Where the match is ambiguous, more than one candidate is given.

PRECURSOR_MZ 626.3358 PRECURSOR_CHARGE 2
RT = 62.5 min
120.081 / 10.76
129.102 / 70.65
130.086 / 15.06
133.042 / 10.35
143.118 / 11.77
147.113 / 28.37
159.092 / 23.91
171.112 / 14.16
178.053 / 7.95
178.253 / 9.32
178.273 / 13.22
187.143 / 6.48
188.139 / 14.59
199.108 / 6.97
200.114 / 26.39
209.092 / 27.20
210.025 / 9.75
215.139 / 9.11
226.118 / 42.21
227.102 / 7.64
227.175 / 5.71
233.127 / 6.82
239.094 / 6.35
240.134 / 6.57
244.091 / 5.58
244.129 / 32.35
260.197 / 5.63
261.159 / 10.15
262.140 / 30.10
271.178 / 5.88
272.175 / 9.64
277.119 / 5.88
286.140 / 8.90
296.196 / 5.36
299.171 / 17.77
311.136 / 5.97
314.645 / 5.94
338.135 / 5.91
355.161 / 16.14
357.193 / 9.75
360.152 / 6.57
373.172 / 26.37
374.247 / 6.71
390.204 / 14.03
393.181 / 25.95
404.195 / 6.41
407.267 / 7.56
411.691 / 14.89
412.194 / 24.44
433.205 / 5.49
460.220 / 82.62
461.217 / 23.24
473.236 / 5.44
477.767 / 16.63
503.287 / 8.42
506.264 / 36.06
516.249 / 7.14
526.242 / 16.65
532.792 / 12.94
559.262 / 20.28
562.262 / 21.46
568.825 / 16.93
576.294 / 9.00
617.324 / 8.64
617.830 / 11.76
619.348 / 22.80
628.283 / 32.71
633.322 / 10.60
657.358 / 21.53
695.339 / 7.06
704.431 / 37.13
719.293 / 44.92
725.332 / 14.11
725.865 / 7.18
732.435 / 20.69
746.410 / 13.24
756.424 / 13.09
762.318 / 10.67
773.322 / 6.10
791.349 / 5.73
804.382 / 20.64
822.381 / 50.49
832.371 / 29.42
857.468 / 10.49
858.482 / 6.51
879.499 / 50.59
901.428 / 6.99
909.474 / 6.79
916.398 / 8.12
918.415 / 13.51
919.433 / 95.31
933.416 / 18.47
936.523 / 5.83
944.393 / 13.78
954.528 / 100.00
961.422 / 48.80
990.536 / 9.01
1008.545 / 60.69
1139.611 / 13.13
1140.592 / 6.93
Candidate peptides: {"DKEFLILMDK": "99%"}
PTMs: none; Molecular formula: C57H94N12O17S; Calculated mass: 1250.6581 Da; Error: -0.8 ppm; Intensity explained: 31%; Backbone bonds with an ion: 9 of 9; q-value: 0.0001; Protein: Cytochrome P450 2C29 (Cyp2c29, Q64458); Residues: 191-200; Neutral mass: 1250.657 Da
Peak annotations: 129.102 y1-H2O, 1008.545 y8, 879.499 y7, 226.118 b2-H2O, 506.264 y4, 244.129 b2, 262.140 y2, 147.113 y1, 373.172 b3, 393.181 y3, 619.348 y5, 732.435 y6, 568.825 y9 2+, 355.161 b3-H2O, 130.086 y1-NH3, 390.204 int. EFL, 746.410 b6, 120.081 immonium F, 633.322 b5, 990.536 b8, 503.287 int. EFLI, 227.102 b2-NH3, 374.247 int. FLI
Probable co-eluting peptide: IGQPTVSYFLK (2+, m/z 626.85): 171.112 b2, 260.197 y2, 299.171 b3, 407.267 y3, 657.358 y5, 756.424 y6, 954.528 y8, 1139.611 y10

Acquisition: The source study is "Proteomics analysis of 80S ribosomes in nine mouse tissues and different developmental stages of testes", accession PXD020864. Sampled organism(s): Mus musculus. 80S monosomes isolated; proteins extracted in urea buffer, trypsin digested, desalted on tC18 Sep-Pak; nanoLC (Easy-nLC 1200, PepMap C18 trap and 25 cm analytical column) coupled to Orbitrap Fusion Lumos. Sample conditions: material: liver; time: adult; extract: 80S ribosome (monosome) proteins. Enzymatic digestion was performed using trypsin. The instrument in this experiment was Orbitrap Fusion Lumos; ions were fragmented by HCD.